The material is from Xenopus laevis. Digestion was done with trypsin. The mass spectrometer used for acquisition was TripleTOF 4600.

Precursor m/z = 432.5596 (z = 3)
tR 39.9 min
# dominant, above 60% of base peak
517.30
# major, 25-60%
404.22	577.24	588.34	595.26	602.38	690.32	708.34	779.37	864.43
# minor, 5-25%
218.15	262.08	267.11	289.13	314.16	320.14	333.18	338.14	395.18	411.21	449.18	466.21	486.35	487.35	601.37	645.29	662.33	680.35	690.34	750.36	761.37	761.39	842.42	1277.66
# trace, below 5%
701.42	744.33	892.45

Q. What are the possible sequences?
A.
  EAHEQLAIADAK, probability 0.99

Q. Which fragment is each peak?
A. {"y2": 218.15, "b5-18^2": 289.13, "b3-18": 320.14, "y3": 333.18, "b3": 338.14, "y4": 404.22, "b4-18": 449.18, "internal AHEQ": 466.21, "y5": 517.30, "b5-18": 577.24, "y6": 588.34, "b5": 595.26, "b6-18": 690.32, "y7": 701.42, "b6": 708.34, "b7-18": 761.37, "b7": 779.37, "b8": 892.45}

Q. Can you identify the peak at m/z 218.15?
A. The peak at m/z 218.15 is assigned to y2, which represents the last 2 residues (AK), charge 1+.

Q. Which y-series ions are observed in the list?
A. y2, y3, y4, y5, y6 and y7.

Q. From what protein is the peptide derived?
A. Nucleolar protein 58 (nop58.L, Q0P3Q8), residues 83 to 94 (other genes whose proteins hold it: 4).

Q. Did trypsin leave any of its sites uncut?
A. No missed cleavages.